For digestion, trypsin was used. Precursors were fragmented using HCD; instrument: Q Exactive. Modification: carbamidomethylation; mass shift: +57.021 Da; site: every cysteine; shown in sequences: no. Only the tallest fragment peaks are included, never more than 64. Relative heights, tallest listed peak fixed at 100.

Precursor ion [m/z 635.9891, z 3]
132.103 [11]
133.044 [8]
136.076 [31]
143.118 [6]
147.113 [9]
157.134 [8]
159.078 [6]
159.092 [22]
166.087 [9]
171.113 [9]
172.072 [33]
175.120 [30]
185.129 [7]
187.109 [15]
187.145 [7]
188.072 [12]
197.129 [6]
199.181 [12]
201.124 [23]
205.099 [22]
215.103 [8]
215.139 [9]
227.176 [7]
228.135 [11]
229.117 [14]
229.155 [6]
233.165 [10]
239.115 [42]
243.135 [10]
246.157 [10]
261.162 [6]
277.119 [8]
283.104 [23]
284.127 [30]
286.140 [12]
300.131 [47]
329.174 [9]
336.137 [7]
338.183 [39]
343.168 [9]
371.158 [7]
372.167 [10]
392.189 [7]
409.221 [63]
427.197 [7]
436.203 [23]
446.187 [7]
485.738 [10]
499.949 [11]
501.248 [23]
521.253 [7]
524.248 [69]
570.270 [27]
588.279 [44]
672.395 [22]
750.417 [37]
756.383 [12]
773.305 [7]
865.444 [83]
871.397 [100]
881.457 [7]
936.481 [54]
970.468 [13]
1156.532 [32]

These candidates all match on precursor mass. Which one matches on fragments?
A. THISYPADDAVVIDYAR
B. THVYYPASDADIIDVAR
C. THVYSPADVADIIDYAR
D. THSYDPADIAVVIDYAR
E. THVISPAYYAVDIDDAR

C fits best. Ion types: b and y; matched: 5 for A, 5 for B, 18 for C, 5 for D and 4 for E.

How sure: 0.99
Peak identities: 136.076 = Y immonium; 143.118 = int. VA-CO; 171.113 = int. VA; 175.120 = y1; 187.109 = int. DV-CO; 199.181 = int. II-CO; 201.124 = int. DI-CO; 215.103 = int. DV; 227.176 = int. II; 229.117 = int. DI; 239.115 = b2; 246.157 = y2; 284.127 = int. PAD; 286.140 = int. ADV; 338.183 = b3; 343.168 = b6²⁺; 371.158 = int. SPAD; 409.221 = y3; 427.197 = b8-H2O²⁺; 436.203 = b8²⁺; 485.738 = b9²⁺; 501.248 = b4; 521.253 = b10²⁺; 524.248 = y4; 570.270 = b5-H2O; 588.279 = b5; 750.417 = y6; 865.444 = y7; 871.397 = b8; 936.481 = y8; 970.468 = b9; 1156.532 = b11